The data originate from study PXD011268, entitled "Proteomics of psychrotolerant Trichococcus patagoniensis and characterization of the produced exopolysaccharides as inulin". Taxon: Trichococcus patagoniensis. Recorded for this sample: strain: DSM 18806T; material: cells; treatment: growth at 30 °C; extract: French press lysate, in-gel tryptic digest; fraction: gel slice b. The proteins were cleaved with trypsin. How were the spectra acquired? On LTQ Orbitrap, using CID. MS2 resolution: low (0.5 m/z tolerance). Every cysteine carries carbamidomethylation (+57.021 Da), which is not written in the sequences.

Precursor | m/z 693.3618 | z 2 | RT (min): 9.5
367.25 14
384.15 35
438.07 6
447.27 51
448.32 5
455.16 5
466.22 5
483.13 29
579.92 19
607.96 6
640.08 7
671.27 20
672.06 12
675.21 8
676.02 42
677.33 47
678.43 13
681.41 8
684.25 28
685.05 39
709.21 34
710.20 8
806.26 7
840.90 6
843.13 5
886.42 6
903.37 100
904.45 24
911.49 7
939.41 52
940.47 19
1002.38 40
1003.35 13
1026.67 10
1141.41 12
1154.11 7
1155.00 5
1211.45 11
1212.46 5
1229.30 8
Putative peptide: VQRVPETESQGR, very strong, 99%
Modified residues: none
Elemental formula: C56H96N20O21
Calculated monoisotopic mass: 1384.7059 Da
Precursor error: +2.3 ppm
Bond coverage: 8 of 11
Protein: Peptide chain release factor 1 (prfA, A0A2T5IN49)
Species: Trichococcus patagoniensis
Precursor neutral mass: 1384.709 Da
Peak assignments: 903.37 [y8], 939.41 [b8], 447.27 [y4], 677.33 [y6], 1002.38 [y9], 384.15 [b3], 709.21 [b6], 483.13 [b4], 684.25 [p-H2O^2], 904.45 [y8+i], 940.47 [b8+i], 579.92 [y10^2], 367.25 [b3-NH3], 1003.35 [y9+i], 678.43 [y6+i], 1141.41 [y10-NH3], 1211.45 [b11], 1026.67 [b9], 710.20 [b6+i], 681.41 [a6], 911.49 [a8], 806.26 [y7], 886.42 [y8-NH3], 455.16 [a4], 1212.46 [b11+i], 448.32 [y4+i], 466.22 [b4-NH3]